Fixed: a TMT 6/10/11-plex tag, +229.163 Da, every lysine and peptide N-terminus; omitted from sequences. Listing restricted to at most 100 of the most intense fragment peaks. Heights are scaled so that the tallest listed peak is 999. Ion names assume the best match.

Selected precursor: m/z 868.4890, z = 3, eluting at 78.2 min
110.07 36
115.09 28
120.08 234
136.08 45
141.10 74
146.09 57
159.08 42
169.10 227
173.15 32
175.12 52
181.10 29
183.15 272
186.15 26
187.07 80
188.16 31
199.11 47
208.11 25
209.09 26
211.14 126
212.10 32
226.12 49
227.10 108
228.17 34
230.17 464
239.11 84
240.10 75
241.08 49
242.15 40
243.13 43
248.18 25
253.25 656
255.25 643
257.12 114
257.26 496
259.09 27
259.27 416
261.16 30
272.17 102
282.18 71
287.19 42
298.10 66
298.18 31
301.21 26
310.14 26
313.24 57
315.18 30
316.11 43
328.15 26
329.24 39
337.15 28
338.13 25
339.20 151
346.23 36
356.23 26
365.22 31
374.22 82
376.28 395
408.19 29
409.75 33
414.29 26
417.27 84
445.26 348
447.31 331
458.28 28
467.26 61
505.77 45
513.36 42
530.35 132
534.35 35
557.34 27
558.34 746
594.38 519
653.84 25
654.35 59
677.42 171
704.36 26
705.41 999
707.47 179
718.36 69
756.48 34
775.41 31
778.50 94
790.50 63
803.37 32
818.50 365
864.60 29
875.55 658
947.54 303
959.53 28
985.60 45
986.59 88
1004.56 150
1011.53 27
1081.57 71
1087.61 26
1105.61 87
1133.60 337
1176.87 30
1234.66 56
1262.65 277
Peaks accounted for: 120.08 = imm F; 141.10 = int PA-CO; 159.08 = int SA; 169.10 = int PA; 183.15 = int PI-CO; 187.07 = int EG; 199.11 = int EP-CO; 209.09 = int EP-H2O; 211.14 = int PI; 226.12 = int QP; 227.10 = int EP; 230.17 = intact tag; 241.08 = int EE-H2O; 242.15 = int IQ; 243.13 = int IE; 257.12 = int QQ; 259.09 = int EE; 261.16 = int LF; 282.18 = int PAI; 287.19 = b1; 298.10 = int EGE-H2O; 316.11 = int EGE; 339.20 = int PIQ; 346.23 = a2; 374.22 = b2; 376.28 = y1; 417.27 = a3; 445.26 = b3; 447.31 = y2; 467.26 = int PIQQ; 530.35 = a4; 558.34 = b4; 594.38 = y3; 677.42 = a5; 705.41 = b5; 707.47 = y4; 778.50 = y5; 790.50 = a6; 818.50 = b6; 875.55 = y6; 947.54 = b7; 986.59 = y7-NH3; 1004.56 = b8; 1105.61 = a9; 1133.60 = b9; 1234.66 = a10; 1262.65 = b10
Sequences that fit: {"GSALFIEGEEPIQQPAIFAK": "almost certain, 99%"}
Modifications: only the fixed ones; Error: +1.5 ppm; Protein: Ribokinase (KIW84_010054, A0A9D4YJ09); Taxon: Pisum sativum; Order not fixed by the main ion series: P11-Q14

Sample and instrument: Sample organism: Lathyrus oleraceus subsp. oleraceus. Sample details: material: seed protein isolate. Peptides were produced with trypsin as the protease. Instrument used: Q Exactive.